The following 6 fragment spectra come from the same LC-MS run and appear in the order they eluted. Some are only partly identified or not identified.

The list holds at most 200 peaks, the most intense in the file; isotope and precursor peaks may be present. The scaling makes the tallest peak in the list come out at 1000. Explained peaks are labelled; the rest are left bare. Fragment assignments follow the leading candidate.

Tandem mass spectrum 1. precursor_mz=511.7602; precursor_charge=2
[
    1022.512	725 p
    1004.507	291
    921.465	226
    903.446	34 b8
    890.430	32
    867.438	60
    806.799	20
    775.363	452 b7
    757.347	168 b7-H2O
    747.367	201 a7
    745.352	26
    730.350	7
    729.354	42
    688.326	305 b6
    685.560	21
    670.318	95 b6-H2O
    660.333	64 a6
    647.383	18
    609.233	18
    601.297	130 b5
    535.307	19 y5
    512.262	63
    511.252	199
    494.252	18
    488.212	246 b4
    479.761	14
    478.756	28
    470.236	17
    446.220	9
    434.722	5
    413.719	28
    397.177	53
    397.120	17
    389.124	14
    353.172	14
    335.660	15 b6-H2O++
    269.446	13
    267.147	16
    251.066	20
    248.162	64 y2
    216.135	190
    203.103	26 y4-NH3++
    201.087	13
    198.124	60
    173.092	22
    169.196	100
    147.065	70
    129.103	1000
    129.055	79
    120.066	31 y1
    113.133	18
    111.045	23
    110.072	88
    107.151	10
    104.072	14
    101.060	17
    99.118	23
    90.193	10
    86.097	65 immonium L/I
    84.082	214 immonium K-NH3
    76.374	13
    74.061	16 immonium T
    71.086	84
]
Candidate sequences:
1) RESDLSSKT (very likely, 90%)

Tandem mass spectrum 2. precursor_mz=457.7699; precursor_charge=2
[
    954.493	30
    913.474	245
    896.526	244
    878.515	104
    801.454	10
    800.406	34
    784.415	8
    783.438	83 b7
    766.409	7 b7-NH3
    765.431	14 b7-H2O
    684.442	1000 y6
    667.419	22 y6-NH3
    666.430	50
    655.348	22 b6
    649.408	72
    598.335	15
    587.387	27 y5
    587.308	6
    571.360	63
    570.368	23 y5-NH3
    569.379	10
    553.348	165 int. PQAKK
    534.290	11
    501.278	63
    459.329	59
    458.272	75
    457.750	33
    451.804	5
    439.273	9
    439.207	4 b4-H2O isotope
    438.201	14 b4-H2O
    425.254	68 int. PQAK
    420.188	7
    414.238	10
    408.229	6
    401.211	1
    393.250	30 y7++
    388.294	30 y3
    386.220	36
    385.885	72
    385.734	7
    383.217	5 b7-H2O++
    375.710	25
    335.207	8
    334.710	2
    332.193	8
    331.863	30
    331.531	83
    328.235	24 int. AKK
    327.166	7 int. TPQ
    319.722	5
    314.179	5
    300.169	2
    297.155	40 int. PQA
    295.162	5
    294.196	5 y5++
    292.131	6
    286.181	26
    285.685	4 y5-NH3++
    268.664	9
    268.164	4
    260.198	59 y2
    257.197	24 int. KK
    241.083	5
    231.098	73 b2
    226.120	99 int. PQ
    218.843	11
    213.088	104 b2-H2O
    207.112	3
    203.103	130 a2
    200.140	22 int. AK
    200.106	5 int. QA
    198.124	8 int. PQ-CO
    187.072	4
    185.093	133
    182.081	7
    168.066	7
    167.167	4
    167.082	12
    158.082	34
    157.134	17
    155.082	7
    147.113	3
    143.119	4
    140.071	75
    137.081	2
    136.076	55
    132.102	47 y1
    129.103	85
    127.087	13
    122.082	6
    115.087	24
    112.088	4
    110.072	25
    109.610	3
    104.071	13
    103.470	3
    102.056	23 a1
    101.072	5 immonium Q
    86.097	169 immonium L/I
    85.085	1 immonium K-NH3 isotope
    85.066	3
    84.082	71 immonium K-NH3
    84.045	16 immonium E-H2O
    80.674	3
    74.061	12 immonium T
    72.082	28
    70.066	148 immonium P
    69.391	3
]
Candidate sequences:
1) ETPQAKKI (very likely, 95%)

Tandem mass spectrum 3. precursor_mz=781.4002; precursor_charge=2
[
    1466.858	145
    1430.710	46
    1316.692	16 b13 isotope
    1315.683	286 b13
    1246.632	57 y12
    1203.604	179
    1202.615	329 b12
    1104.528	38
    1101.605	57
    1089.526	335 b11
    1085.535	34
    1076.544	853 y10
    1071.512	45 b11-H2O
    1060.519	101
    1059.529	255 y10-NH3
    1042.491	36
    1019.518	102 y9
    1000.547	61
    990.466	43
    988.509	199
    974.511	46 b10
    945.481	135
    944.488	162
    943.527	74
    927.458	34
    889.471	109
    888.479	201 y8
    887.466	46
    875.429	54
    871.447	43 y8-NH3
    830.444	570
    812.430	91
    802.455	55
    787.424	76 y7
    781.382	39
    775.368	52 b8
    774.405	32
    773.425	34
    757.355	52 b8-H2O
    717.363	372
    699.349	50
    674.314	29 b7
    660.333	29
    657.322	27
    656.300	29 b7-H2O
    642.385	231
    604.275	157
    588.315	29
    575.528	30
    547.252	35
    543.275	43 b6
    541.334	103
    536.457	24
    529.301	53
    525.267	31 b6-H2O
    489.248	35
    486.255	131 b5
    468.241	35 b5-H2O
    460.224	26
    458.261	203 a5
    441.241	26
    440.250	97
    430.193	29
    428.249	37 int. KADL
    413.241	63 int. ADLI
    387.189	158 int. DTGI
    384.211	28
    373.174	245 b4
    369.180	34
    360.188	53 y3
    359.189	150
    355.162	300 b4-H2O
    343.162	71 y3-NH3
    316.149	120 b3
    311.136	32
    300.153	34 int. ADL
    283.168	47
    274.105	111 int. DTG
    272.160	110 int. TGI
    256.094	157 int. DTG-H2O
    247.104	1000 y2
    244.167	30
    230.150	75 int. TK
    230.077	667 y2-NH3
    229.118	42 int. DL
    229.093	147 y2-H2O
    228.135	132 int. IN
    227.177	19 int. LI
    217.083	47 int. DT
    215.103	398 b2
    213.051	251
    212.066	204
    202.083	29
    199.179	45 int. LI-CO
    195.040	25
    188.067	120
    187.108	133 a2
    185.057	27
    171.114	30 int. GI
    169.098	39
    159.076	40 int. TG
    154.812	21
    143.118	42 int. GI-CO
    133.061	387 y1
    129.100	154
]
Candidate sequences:
1) VDTGIGMTKADLINN (near certain, 99%)

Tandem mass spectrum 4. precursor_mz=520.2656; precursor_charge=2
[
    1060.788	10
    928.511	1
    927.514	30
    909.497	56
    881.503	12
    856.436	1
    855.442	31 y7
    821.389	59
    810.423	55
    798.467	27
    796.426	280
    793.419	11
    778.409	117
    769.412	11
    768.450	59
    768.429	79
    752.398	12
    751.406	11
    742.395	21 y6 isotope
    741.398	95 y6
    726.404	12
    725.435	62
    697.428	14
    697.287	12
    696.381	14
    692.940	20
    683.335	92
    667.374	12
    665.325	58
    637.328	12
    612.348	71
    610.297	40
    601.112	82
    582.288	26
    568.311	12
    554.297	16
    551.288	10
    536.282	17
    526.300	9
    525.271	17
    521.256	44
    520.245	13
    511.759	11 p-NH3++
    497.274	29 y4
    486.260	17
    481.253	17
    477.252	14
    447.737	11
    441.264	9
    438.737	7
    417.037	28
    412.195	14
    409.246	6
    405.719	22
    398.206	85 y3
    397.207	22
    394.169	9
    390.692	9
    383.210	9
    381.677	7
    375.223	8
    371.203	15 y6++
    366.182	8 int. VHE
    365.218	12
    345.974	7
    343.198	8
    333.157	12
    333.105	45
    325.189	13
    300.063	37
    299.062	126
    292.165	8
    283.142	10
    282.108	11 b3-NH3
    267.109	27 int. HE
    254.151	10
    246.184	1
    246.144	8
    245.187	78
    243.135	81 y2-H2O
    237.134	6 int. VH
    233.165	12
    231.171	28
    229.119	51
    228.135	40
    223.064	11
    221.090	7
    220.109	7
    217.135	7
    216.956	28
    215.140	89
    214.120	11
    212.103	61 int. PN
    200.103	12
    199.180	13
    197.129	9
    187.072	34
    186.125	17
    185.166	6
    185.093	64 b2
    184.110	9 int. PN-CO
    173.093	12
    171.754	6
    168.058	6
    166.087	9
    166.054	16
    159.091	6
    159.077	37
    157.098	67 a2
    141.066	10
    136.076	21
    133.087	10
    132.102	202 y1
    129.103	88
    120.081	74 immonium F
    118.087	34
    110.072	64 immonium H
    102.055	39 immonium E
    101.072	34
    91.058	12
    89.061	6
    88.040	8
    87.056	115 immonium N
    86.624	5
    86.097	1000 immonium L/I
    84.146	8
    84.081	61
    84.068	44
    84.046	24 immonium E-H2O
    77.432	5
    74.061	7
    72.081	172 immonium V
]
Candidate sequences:
1) SPNPFVHEL (likely, 75%)

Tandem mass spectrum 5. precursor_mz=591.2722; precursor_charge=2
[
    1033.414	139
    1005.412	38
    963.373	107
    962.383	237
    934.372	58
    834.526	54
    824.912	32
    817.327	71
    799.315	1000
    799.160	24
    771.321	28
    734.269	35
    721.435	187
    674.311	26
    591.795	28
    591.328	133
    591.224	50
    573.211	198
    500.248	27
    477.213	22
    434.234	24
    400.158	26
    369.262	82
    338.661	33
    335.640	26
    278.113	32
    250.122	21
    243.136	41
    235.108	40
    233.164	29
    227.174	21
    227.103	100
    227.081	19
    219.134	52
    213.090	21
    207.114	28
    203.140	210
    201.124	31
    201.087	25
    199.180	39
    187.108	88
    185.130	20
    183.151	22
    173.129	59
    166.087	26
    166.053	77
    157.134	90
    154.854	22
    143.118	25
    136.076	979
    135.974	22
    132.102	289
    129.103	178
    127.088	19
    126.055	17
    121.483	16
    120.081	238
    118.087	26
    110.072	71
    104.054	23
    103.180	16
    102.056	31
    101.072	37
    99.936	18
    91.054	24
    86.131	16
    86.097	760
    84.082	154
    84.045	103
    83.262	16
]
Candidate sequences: none found

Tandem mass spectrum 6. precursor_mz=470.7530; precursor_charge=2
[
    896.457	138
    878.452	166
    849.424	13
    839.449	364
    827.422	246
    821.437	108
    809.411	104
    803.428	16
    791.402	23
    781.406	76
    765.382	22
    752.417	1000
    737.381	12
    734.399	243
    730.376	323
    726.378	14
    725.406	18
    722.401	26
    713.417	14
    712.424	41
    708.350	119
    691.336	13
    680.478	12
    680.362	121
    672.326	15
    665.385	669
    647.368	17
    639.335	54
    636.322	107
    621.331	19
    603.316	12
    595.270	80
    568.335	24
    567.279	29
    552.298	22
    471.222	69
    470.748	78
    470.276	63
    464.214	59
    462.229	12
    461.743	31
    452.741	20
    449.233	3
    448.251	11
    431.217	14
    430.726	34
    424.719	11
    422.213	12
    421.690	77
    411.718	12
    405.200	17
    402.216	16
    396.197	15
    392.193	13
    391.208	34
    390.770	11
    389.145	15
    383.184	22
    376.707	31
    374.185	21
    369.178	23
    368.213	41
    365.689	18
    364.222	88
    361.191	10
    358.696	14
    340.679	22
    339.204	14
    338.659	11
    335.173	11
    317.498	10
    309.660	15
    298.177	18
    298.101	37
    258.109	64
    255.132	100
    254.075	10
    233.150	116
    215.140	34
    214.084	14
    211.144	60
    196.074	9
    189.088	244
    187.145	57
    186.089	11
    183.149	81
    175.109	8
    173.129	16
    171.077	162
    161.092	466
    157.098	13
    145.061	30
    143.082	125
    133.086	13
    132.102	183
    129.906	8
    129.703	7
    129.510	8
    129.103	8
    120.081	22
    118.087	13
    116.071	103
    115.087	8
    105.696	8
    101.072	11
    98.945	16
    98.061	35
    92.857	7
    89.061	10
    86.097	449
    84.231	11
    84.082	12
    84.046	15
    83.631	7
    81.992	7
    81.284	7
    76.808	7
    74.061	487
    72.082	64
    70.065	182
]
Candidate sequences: unknown

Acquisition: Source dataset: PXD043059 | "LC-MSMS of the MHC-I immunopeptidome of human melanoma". Sample species: Homo sapiens. Sample conditions: extract: MHC class I immunoprecipitated peptides. No protease was added before measurement. Run on orbitrap.